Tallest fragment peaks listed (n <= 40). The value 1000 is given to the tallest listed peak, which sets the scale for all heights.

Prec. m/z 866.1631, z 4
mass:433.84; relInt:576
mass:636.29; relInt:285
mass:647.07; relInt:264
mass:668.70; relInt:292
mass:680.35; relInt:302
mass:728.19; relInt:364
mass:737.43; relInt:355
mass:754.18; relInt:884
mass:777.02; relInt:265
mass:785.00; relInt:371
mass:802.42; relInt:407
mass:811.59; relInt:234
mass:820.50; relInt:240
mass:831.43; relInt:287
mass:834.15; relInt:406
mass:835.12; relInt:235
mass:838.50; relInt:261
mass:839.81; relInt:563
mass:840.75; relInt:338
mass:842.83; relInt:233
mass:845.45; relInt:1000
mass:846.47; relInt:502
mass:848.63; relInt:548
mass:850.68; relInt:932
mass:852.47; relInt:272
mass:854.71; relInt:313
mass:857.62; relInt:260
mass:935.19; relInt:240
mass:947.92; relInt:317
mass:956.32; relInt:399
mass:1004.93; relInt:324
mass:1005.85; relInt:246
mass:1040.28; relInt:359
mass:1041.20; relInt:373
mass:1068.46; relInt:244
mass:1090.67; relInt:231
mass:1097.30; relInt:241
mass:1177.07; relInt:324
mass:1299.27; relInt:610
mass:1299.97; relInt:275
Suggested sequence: [TMT6plex]-ESPHGEPFC[Carbamidomethyl]LANYPSAFHSVM[Oxidation]FNPVEPR (90%)
Modifications: a TMT 6/10/11-plex tag on the N-terminus, carbamidomethylation on C9 and oxidation on M21; Chemical formula: C153[13C]4H226N39[15N]O45S2; Precursor mass error: +1.8 ppm; Share of listed intensity explained: 24%; Bonds covered: 7 of 27; From protein: DDB1- and CUL4-associated factor 5 (DCAF5, Q96JK2); Residues: 174-201
Identified fragments:
mass:433.84; relInt:576; assignment:b6++
mass:636.29; relInt:285; assignment:none
mass:647.07; relInt:264; assignment:none
mass:668.70; relInt:292; assignment:none
mass:680.35; relInt:302; assignment:b4
mass:728.19; relInt:364; assignment:b11++
mass:737.43; relInt:355; assignment:b5
mass:754.18; relInt:884; assignment:none
mass:777.02; relInt:265; assignment:none
mass:785.00; relInt:371; assignment:b12++ or y20+++
mass:802.42; relInt:407; assignment:none
mass:811.59; relInt:234; assignment:none
mass:820.50; relInt:240; assignment:none
mass:831.43; relInt:287; assignment:none
mass:834.15; relInt:406; assignment:y21+++
mass:835.12; relInt:235; assignment:none
mass:838.50; relInt:261; assignment:a6
mass:839.81; relInt:563; assignment:none
mass:840.75; relInt:338; assignment:none
mass:842.83; relInt:233; assignment:none
mass:845.45; relInt:1000; assignment:none
mass:846.47; relInt:502; assignment:none
mass:848.63; relInt:548; assignment:none
mass:850.68; relInt:932; assignment:none
mass:852.47; relInt:272; assignment:none
mass:854.71; relInt:313; assignment:none
mass:857.62; relInt:260; assignment:none
mass:935.19; relInt:240; assignment:none
mass:947.92; relInt:317; assignment:y16++
mass:956.32; relInt:399; assignment:none
mass:1004.93; relInt:324; assignment:y17++
mass:1005.85; relInt:246; assignment:none
mass:1040.28; relInt:359; assignment:y18++
mass:1041.20; relInt:373; assignment:none
mass:1068.46; relInt:244; assignment:none
mass:1090.67; relInt:231; assignment:none
mass:1097.30; relInt:241; assignment:none
mass:1177.07; relInt:324; assignment:none
mass:1299.27; relInt:610; assignment:none
mass:1299.97; relInt:275; assignment:none

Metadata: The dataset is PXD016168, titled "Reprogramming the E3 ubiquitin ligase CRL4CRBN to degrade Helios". Taxonomy: Homo sapiens. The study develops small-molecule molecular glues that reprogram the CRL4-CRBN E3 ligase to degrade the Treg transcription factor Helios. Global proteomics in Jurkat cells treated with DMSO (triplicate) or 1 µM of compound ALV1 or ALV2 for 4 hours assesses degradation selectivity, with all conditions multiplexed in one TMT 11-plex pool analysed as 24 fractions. Experimental condition: run type: fraction series; strain: Jurkat; material: cells; health: T-cell acute lymphoblastic leukemia cell line; time: 4 hours; tmt channels: vehicle (DMSO) x3, ALV1 1 µM, ALV2 1 µM; fraction: 19. Digestion: trypsin. MS2 spectra: CID, acquired on Orbitrap Fusion Lumos. Fragment masses are of low resolution, good to about 0.5 m/z.